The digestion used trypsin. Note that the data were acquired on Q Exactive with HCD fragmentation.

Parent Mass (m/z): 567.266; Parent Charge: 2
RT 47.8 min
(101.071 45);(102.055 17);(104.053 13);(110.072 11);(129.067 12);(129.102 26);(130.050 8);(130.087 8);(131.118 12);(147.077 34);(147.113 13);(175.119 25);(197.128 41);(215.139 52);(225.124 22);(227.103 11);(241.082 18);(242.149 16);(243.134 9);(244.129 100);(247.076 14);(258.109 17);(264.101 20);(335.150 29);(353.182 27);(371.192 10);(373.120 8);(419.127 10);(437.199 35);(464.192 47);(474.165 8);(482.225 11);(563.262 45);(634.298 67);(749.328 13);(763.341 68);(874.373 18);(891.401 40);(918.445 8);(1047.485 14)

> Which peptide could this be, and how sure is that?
{"ELQEAVEC(cam)R": 0.99}

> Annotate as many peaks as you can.
175.119	y1 +R
335.150	y2 +C(cam)
464.192	y3 +E
563.262	y4 +V
634.298	y5 +A
763.341	y6 +E
891.401	y7 +Q
243.134	b2 +EL
371.192	b3 +Q
874.373	y7-NH3
437.199	y7-H2O++
225.124	b2-H2O
353.182	b3-H2O
482.225	b4-H2O
102.055	a1
215.139	a2
242.149	internal LQ
258.109	internal QE
101.071	imm(Q)

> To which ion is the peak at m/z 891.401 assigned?
Assignment for m/z 891.401: y7, i.e. the last 7 residues (QEAVECR), charge 1+.

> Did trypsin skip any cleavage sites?
No.

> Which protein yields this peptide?
Sperm associated antigen 5 (SPAG5, A0A8V1AGN1, Gallus gallus), residues 878 to 886.

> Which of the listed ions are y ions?
y1, y2, y3, y4, y5, y6 and y7.